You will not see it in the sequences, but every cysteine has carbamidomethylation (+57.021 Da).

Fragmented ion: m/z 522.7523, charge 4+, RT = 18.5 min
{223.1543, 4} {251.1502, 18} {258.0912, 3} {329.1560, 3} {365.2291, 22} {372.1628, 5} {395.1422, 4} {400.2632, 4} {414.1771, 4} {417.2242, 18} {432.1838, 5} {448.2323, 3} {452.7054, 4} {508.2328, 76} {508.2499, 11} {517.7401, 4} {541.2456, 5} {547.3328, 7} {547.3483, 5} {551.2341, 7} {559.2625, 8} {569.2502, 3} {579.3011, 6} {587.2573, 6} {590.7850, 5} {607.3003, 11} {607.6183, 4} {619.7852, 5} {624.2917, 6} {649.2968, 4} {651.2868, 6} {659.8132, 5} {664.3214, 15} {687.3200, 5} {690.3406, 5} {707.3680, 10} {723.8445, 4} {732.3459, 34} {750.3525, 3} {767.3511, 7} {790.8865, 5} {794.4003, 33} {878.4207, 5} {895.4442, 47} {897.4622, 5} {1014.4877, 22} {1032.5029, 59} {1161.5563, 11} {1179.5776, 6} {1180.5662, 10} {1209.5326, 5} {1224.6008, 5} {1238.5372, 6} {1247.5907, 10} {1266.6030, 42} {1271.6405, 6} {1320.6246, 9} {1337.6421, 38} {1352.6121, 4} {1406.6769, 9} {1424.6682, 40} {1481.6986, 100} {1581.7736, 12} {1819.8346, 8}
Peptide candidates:
- HLPCVGSASFHTSCFRPK (confident, 99%)
PTMs: only the fixed ones
Error: -1.4 ppm
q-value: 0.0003
Protein: Keratin-associated protein 15-1 (Krtap15-1, Q9QZU5)
Protein positions: 63-80
Organism: Mus musculus
Observed mass: 2086.980 Da
Interpreted peaks: 400.2632 [y(3)], 547.3328 [y(4)], 707.3680 [y(5)], 794.4003 [y(6)], 895.4442 [y(7)], 448.2323 [y(7)^2+], 1032.5029 [y(8)], 1179.5776 [y(9)], 1266.6030 [y(10)], 1337.6421 [y(11)], 1424.6682 [y(12)], 1481.6986 [y(13)], 790.8865 [y(14)^2+], 251.1502 [b(2)], 508.2328 [b(4)], 607.3003 [b(5)], 664.3214 [b(6)], 690.3406 [y(5)-17], 878.4207 [y(7)-17], 1014.4877 [y(8)-18], 508.2499 [y(8)-17^2+], 1161.5563 [y(9)-18], 1320.6246 [y(11)-17], 1406.6769 [y(12)-18], 732.3459 [y(13)-18^2+], 1819.8346 [y(16)-18], 223.1543 [a(2)], 258.0912 [PC internal], 414.1771 [PCVG internal]

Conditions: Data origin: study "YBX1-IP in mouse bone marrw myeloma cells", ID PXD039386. This one is from Mus musculus. Recorded for this sample: material: bone marrow myeloma cells; treatment: immunoprecipitation with anti-YBX1 antibody; extract: YBX1 immunoprecipitate, in-gel trypsin digest. Proteolysis: trypsin. Acquired on Q Exactive HF with CID.